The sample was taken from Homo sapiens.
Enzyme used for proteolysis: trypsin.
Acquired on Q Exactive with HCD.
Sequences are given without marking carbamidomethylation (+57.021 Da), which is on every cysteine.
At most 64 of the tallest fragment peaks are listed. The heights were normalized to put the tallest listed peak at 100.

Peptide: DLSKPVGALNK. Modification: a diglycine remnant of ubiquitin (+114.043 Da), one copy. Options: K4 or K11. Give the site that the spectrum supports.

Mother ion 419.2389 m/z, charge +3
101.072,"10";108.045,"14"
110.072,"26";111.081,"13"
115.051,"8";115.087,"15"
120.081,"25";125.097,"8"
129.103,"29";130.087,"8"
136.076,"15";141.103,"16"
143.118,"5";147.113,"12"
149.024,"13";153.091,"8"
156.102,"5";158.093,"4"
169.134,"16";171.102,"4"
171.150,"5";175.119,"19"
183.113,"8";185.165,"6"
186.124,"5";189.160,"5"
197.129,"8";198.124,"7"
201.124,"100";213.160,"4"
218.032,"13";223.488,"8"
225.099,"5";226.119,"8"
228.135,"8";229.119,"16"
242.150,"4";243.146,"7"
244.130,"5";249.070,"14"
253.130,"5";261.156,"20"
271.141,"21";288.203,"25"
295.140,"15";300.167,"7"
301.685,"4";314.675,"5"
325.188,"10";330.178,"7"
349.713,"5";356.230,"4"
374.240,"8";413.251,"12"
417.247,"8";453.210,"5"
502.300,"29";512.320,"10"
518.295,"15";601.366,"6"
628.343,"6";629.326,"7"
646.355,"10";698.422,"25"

The modification lies on K4, hence DLSK(+114.04)PVGALNK. What is seen for y1 at 147.113, y5 at 502.300 and y7 at 698.422 fits K4 and does not fit K11.

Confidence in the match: 0.99
Fragment assignments: 129.103 -> y1-18, 130.087 -> y1-17, 147.113 -> y1, 201.124 -> a2, 228.135 -> int. VGA, 229.119 -> b2, 242.150 -> int. GAL, 243.146 -> y2-18, 244.130 -> y2-17, 261.156 -> y2, 325.188 -> int. PVGA, 349.713 -> y7^2, 356.230 -> y3-18, 374.240 -> y3, 502.300 -> y5, 601.366 -> y6, 698.422 -> y7